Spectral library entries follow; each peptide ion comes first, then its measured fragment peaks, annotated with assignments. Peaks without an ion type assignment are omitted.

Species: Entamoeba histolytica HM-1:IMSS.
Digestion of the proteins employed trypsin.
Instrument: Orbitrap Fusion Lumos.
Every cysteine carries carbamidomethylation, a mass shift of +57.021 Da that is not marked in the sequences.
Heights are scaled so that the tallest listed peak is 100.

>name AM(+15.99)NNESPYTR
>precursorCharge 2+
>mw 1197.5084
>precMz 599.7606
m/z	Relative intensity	Ion
136.08	3	immonium Y
155.08	15	b2-CH4SO
175.12	20	y1
219.08	30	b2
229.09	5	NN internal
262.09	9	M(+15.99)N internal
269.12	5	b3-CH4SO
276.17	9	y2
333.12	6	b3
358.14	2	NNE internal
383.17	3	b4-CH4SO
439.23	5	y3
512.21	4	b5-CH4SO
519.26	7	y4-NH3
536.28	65	y4
548.22	3	a5
555.73	3	y9-NH3^2
567.76	23	p-CH4SO^2
576.20	4	b5
606.29	4	y5-NH3
623.31	78	y5
734.34	6	y6-H2O
752.36	37	y6
849.37	4	y7-NH3
866.40	28	y7
963.42	21	y8-NH3
980.44	100	y8
//
Posterior probability: 99%

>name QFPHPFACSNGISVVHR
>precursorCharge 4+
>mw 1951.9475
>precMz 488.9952
m/z	Relative intensity	Ion
158.09	3	y1-NH3
159.11	10	SV-CO internal
171.11	5	GI internal
172.07	4	NG internal
173.13	5	IS-CO internal
175.12	29	y1
187.11	7	SV internal
201.12	7	IS internal
202.08	4	SN internal
206.13	5	y3^2
207.12	11	PH-CO internal
217.13	5	FP-CO internal
235.12	19	PH internal
245.13	3	FP internal
248.14	11	a2
258.12	8	b2-H2O
259.11	7	b2-NH3
276.13	3	b2
295.15	6	y2-NH3
299.18	13	y5^2
312.18	19	y2
316.17	3	PFA internal
355.18	3	b3-H2O
355.72	3	y6^2
384.23	3	y7^2
411.25	35	y3
419.13	3	CSNG internal
476.20	3	PFAC internal
484.22	3	b8-H2O^2
484.71	3	b8-NH3^2
492.24	14	b4-H2O
493.22	8	b8^2
510.31	19	y4
550.28	4	PHPFA internal
580.32	5	y5-NH3
584.75	5	b10-H2O^2
597.35	100	y5
613.26	9	b11-H2O^2
613.76	13	b11-NH3^2
710.43	5	y6
737.34	13	b6-NH3
767.45	10	y7
808.38	15	b7-NH3
825.41	2	b7
968.41	9	b8-NH3
1226.51	3	b11-NH3
//
Posterior probability: 99%

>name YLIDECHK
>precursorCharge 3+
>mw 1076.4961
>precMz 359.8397
m/z	Relative intensity	Ion
129.10	5	y1-H2O
130.09	5	y1-NH3
133.04	1	immonium C(cam)
136.08	100	immonium Y
147.11	8	y1
199.18	19	LI-CO internal
201.12	4	ID-CO internal
217.08	2	DE-CO internal
227.18	3	LI internal
229.12	4	ID internal
245.08	1	DE internal
249.16	15	a2
266.16	4	y2-H2O
277.15	1	b2
278.12	4	y4-H2O^2
284.17	6	y2
298.10	2	CH internal
344.64	4	y5^2
401.18	7	y6^2
426.19	1	y3-H2O
427.14	2	ECH internal
444.20	5	y3
542.17	4	DECH internal
555.23	4	y4-H2O
573.24	7	y4
670.26	5	y5-H2O
688.27	41	y5
801.36	7	y6
//
Posterior probability: 99%